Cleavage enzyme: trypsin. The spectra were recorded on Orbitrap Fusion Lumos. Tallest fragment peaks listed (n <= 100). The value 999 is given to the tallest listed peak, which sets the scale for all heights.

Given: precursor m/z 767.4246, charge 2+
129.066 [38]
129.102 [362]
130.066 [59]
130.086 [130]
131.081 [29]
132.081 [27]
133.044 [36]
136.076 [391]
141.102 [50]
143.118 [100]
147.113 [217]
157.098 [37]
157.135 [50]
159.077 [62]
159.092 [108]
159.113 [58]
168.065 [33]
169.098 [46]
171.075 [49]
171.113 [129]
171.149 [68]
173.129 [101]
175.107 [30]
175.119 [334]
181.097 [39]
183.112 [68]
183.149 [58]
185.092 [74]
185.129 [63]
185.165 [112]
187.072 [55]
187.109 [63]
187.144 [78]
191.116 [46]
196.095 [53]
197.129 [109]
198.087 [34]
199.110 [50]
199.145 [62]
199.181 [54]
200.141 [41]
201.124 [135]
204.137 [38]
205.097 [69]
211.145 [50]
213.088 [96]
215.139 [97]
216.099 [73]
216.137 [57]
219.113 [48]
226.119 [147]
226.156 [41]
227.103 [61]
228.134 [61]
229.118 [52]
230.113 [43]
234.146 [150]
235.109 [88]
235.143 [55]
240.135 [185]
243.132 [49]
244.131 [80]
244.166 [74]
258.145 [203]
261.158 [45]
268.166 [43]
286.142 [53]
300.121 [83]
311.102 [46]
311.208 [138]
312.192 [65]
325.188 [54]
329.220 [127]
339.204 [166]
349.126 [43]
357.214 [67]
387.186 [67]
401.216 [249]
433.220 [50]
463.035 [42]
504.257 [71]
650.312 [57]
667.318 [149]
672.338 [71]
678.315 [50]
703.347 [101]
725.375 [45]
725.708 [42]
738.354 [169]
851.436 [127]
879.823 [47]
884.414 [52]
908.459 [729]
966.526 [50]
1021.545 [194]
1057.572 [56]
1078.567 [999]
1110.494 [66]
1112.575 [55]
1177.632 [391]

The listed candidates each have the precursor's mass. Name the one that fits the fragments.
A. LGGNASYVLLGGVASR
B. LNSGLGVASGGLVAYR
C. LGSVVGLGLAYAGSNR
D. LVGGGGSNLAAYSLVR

Answer: C
How many b and y ions does each candidate match? 3 for A, 2 for B, 13 for C and 1 for D.

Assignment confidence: 99%
What each peak is: 1078.567: y11, 908.459: y9, 1177.632: y12, 136.076: imm(Y), 129.102: VG-CO internal, 175.119: y1, 258.145: b3, 1021.545: y10, 240.135: b3-H2O, 738.354: y7, 339.204: b4-H2O, 667.318: y6, 226.119: GSV-H2O internal, 171.113: b2, 329.220: a4, 851.436: y8, 143.118: a2, 235.109: AY internal, 244.131: GSV internal, 216.099: AGS internal, 504.257: y5, 171.149: VV-CO internal, 357.214: b4, 185.129: LA internal, 187.109: SV internal, 199.145: VV internal, 228.134: GLG internal, 159.113: SV-CO internal, 433.220: y4, 157.135: LA-CO internal, 169.098: SV-H2O internal, 129.066: AG internal, 157.098: VG internal, 198.087: AGS-H2O internal